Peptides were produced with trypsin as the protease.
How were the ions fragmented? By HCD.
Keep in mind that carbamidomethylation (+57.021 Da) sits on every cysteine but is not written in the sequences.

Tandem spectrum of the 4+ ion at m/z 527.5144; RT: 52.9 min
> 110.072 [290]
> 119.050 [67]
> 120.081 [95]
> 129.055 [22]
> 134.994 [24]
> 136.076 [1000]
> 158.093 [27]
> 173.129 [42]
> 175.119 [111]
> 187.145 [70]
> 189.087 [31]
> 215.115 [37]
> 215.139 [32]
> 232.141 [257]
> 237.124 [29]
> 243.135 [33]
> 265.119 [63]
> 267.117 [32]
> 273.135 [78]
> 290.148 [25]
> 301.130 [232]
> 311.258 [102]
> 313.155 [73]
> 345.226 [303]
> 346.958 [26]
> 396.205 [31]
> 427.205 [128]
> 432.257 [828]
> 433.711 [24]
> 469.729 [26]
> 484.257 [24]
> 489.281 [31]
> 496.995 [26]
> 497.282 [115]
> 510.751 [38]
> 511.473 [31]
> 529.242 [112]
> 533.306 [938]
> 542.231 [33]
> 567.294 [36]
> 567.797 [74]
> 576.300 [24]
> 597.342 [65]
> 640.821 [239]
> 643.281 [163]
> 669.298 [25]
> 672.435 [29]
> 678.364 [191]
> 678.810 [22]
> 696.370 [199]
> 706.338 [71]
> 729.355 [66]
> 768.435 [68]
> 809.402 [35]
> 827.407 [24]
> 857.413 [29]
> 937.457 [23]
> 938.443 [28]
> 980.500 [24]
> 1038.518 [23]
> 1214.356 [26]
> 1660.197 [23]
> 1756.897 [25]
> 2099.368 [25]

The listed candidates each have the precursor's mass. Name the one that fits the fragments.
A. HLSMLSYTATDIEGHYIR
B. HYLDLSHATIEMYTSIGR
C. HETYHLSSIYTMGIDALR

Option B. b and y ion matches: 1 for A, 19 for B and 1 for C.

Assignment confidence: near certain, 99%
Fragment annotation: 110.072 [Imm-H]; 136.076 [Imm-Y]; 158.093 [y1-NH3]; 175.119 [y1]; 187.145 [int TI-CO]; 189.087 [int TS]; 215.115 [y2-NH3]; 215.139 [int TI]; 232.141 [y2]; 243.135 [int IE]; 265.119 [b4(2+)]; 273.135 [a2]; 301.130 [b2]; 313.155 [b8(3+)]; 345.226 [y3]; 396.205 [b3-H2O]; 432.257 [y4]; 433.711 [b7(2+)]; 469.729 [y8-H2O(2+)]; 510.751 [b9-H2O(2+)]; 529.242 [b4]; 533.306 [y5]; 567.294 [b10-H2O(2+)]; 576.300 [b10(2+)]; 640.821 [b11(2+)]; 678.364 [y6-H2O]; 696.370 [y6]; 706.338 [b12(2+)]; 729.355 [b6]; 809.402 [y7-H2O]; 827.407 [y7]; 937.457 [b8]; 938.443 [b16(2+)]; 1038.518 [b9]